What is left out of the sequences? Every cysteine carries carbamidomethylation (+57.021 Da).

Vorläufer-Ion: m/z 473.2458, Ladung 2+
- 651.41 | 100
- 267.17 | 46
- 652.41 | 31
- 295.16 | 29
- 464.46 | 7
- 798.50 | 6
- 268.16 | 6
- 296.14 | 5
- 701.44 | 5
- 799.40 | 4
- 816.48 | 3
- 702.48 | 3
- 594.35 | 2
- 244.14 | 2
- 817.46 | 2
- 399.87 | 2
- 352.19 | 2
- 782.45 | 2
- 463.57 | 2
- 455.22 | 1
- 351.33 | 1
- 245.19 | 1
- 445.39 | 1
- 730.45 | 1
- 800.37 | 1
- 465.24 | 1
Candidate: FFGGNYIK
Conf.: confident
Not ruled out: nothing close
Mods: none
Monoisotopic mass: 944.4756 Da
Mass error: +1.5 ppm
Backbone bonds with an ion: 4 of 7
Observed mass: 944.477 Da
Specificity: one end was not made by the enzyme
Fragment ions: a2 267.17, b2 295.16, b3 352.19, prec-H2O^2 464.46, y5 594.35, y6 651.41, y6 M+1 652.41, y7 798.50, b7 799.40, b7 M+1 800.37

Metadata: Experimental condition: run type: standard; material: synthetic tryptic peptide pool. MS/MS on Orbitrap Fusion ETD, fragmentation by CID. Fragments were measured at unit resolution, so match them within 0.5 m/z. Sample: chemically synthesised peptides.